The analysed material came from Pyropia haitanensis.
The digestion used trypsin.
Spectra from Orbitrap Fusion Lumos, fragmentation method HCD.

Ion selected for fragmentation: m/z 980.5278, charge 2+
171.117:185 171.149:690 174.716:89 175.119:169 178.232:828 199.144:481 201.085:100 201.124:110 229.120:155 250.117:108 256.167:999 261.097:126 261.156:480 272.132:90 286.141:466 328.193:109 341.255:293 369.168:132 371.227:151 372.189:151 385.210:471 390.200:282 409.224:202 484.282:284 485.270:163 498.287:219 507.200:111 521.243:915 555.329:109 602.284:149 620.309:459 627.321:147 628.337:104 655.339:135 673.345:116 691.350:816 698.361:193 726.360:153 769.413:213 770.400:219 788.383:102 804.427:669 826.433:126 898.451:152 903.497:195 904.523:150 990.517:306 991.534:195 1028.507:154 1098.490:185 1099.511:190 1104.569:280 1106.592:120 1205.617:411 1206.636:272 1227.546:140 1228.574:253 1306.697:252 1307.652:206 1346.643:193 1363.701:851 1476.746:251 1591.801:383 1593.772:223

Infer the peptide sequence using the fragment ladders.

The precursor appears at m/z 980.5278 with charge 2+; its neutral mass is 1959.041 Da.

y series read C-terminus first; origin at water plus a proton (19.018):
y ion 261.156: +242.138 = a gap (could be E + L/I, or K + N, in either order)
y ion 390.200: +129.044 = E
y ion 521.243: +131.043 = M
y ion 620.309: +99.066 = V
y ion 691.350: +71.041 = A
y ion 804.427: +113.077 = L/I
y ion 903.497: +99.070 = V
y ion 990.517: +87.020 = S
y ion 1104.569: +114.052 = N
y ion 1205.617: +101.048 = T
y ion 1363.701: +158.084 = a gap (could be A + S, or G + T, in either order)
y ion 1591.801: +228.100 = a gap (could be D + L/I, or E + V, or M + P, or N + N, in either order)
From the final y ion to the whole peptide (MH+): 368.25 = unidentified residues

b series (read from the N-terminus; start 1.007, a proton):
b2 199.144: +198.137 = a gap consistent with V + V
b3 256.167: +57.023 = G
b5 484.282: +228.115 = a gap (could be D + L/I, or E + V, in either order)

From b 256.167, y 1591.801 and the neutral mass: 113.09 = L/I
From b 484.282, y 1591.801 and the neutral mass: 115.03 = D
From b 484.282, y 1363.701 and the neutral mass: 113.07 = L/I

These steps get as far as [198.137]GLDL[158.084]TNSVLAVME[242.138], leaving the gaps open. L stands for leucine or isoleucine, which have the same mass.

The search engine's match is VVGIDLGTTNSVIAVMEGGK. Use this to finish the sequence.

The gap of 198.137 is VV, calculated 198.137.
The gap of 158.084 is GT, calculated 158.069.
The gap of 242.138 is GGK, calculated 242.138.
Whole peptide: calculated 1959.035 Da, measured 1959.041.

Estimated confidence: near certain
Peak assignments:
- b3+, 256.167
- y5+, 521.243
- y14+, 1363.701
- y7+, 691.350
- a2+, 171.149
- y8+, 804.427
- b2+, 199.144
- y3+, 261.156
- VGID internal, 385.210
- GID internal, 286.141
- y6+, 620.309
- y12+, 1205.617
- y16+, 1591.801
- y10+, 990.517
- b5+, 484.282
- y4+, 390.200
- y11+, 1104.569
- y15+, 1476.746
- y9+, 903.497
- y14-NH3+, 1346.643
- ID internal, 229.120
- y4-H2O+, 372.189
- SVIA internal, 371.227
- y7-H2O+, 673.345
- ID-CO internal, 201.124